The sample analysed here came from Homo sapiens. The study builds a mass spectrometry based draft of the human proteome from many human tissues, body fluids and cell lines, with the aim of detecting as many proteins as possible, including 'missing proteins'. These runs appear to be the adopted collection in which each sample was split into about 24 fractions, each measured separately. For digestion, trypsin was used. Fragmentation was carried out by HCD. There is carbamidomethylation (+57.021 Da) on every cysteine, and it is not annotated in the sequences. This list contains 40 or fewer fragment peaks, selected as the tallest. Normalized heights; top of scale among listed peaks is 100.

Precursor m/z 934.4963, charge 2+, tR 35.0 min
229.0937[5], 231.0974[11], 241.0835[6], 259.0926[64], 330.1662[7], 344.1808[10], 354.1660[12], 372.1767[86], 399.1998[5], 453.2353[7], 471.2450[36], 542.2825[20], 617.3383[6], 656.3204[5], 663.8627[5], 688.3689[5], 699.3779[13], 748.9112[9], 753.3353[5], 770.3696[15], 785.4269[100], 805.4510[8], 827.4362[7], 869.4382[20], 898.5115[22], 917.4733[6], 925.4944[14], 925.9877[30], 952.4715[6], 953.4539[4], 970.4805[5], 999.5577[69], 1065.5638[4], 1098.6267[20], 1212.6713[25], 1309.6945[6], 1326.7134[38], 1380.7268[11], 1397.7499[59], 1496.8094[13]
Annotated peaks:
617.3383 y5
688.3689 y6
785.4269 y7
898.5115 y8
999.5577 y9
1098.6267 y10
1212.6713 y11
1326.7134 y12
663.8627 y12^2+
1397.7499 y13
699.3779 y13^2+
1496.8094 y14
748.9112 y14^2+
805.4510 y15^2+
259.0926 b2
372.1767 b3
471.2450 b4
542.2825 b5
656.3204 b6
770.3696 b7
869.4382 b8
970.4805 b9
1309.6945 y12-NH3
1380.7268 y13-NH3
241.0835 b2-H2O
354.1660 b3-H2O
453.2353 b4-H2O
753.3353 b7-NH3
952.4715 b9-H2O
953.4539 b9-NH3
1065.5638 b10-H2O
231.0974 a2
344.1808 a3
925.4944 parent-H2O^2+
925.9877 parent-NH3^2+
229.0937 int. NN
399.1998 int. VANN
Likeliest peptide: (ac)-SELVANNVTLPAGEQRK [near certain, 99%]
Theoretical neutral mass: 1866.9799 Da; Share of listed intensity explained: 98%; Organism: Homo sapiens